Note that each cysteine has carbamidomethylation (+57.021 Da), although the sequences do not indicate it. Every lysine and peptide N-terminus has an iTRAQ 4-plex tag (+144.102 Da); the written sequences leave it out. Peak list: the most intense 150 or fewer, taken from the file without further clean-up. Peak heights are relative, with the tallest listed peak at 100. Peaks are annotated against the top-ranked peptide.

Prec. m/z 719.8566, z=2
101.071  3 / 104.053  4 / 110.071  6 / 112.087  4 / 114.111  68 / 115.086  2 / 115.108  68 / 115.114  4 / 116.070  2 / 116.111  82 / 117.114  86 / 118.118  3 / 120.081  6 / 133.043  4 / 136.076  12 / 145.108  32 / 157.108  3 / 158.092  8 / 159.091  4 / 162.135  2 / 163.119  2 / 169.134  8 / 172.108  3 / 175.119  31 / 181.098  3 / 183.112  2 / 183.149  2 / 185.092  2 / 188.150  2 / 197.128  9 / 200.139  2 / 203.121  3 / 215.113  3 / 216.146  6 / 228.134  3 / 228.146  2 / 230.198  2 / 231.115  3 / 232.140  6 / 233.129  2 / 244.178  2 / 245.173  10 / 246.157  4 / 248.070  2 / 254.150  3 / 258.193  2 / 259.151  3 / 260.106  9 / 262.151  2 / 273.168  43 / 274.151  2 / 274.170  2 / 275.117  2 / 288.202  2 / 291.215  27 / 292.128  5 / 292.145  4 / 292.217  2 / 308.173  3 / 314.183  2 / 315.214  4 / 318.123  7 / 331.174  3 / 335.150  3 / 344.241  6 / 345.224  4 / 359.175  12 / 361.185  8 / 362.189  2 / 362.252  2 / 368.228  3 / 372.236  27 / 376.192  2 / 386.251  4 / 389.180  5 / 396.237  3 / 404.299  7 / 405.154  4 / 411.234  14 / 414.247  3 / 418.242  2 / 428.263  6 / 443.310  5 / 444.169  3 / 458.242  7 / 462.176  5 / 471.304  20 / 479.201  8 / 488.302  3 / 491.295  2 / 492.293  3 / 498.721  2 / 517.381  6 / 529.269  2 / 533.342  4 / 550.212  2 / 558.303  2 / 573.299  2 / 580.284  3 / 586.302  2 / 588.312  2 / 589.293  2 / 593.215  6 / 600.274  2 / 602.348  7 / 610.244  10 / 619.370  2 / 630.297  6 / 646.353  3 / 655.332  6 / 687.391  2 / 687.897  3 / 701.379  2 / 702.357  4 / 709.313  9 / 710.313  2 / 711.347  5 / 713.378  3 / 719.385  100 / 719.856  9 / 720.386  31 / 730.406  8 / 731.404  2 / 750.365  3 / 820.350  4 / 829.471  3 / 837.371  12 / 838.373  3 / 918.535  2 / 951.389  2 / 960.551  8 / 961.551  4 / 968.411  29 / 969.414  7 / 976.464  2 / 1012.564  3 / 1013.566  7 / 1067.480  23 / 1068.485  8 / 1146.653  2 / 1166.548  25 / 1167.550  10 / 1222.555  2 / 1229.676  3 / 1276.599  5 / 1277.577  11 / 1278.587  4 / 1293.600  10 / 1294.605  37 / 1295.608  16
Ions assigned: y1 +R (175.119) | y2 +C (335.150) | y4 +GS (479.201) | y5 +M (610.244) | y6 +V (709.313) | y7 +Q (837.371) | y8 +M (968.411) | y9 +V (1067.480) | y10 +V (1166.548) | b1 +Q (273.168) | b2 +V (372.236) | b3 +V (471.304) | b4 +M (602.348) | b5 +Q (730.406) | b6 +V (829.471) | y1-H2O (157.108) | y1-NH3 (158.092) | y2-NH3 (318.123) | y3-NH3 (405.154) | y4-NH3 (462.176) | y5-NH3 (593.215) | y7-NH3 (820.350) | y8-NH3 (951.389) | b5-NH3 (713.378) | a1 (245.173) | a2 (344.241) | a3 (443.310) | p-NH3++ (711.347) | p++ (719.856) | internal-QV-CO (200.139) | internal-VM-CO (203.121) | internal-QV (228.134) | internal-VM (231.115) | internal-SC (248.070) | internal-MQ (260.106) | internal-VMQ (359.175) | internal-VVMQ (458.242) | imm Q (101.071) | imm M (104.053) | imm R-NH3 (112.087) | imm C(cam) (133.043) | tag ion (145.108) | reporter ion (114.111) | reporter ion (115.108) | reporter ion (115.114) | reporter ion (116.111) | reporter ion (117.114) | reporter ion isotope (118.118) | b1 isotope (274.170) | y6 isotope (710.313) | b5 isotope (731.404) | y7 isotope (838.373) | y8 isotope (969.414) | y9 isotope (1068.485) | y10 isotope (1167.550)
Assignment: QVVMQVMGSCR
Probability: 99%
Molecular formula: C55[13C]3H103N18[15N]O17S3 | Theoretical neutral mass: 1437.7012 Da | Error: -1.8 ppm | Intensity explained: 58% | Neutral mass: 1437.699 Da | Stretches of unproven order: G8-S9

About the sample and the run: The analysed material came from Mus musculus. The sample: material: sperm; itraq mix: Cmtm4 knockout and wild type. Enzyme: trypsin. Acquisition instrument: Q Exactive.